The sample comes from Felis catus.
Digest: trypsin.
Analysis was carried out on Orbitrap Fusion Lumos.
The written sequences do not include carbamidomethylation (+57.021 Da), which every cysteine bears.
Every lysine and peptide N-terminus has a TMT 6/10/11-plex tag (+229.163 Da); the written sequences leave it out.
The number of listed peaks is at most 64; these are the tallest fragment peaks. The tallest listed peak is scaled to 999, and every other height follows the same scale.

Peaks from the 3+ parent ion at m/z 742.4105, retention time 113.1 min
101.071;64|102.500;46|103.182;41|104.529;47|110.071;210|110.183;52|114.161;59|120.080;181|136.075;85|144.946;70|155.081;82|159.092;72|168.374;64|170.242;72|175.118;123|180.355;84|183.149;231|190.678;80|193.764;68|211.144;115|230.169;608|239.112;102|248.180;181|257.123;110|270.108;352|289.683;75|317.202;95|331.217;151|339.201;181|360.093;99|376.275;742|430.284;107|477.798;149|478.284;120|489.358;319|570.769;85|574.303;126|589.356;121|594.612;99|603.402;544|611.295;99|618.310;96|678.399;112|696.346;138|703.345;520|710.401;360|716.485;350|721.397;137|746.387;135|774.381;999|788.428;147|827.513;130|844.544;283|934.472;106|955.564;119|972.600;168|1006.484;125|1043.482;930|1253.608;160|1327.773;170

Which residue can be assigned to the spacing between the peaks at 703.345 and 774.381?
The spacing comes out at 71.036. That corresponds to alanine (A), residue mass 71.037.

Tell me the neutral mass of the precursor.
A neutral mass of 2224.210 Da follows from (m/z − 1.00728) × 3.

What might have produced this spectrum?
#1 SQEEAPGDPIQQLNLK (0.99)

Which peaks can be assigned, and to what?
y1 376.275
y2 489.358
y3 603.402
y4 716.485
y5 844.544
y6 972.600
b1 317.202
b3 574.303
b4 703.345
b5 774.381
b8 1043.482
b10 1253.608
y5-NH3 827.513
a5 746.387
int PG 155.081
int PI-CO 183.149
int PI 211.144
int QQ 257.123
int PGD 270.108
int PIQ 339.201
imm Q 101.071
tag ion 230.169

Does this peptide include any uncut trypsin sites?
No.

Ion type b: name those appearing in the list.
b1, b3, b4, b5, b8 and b10.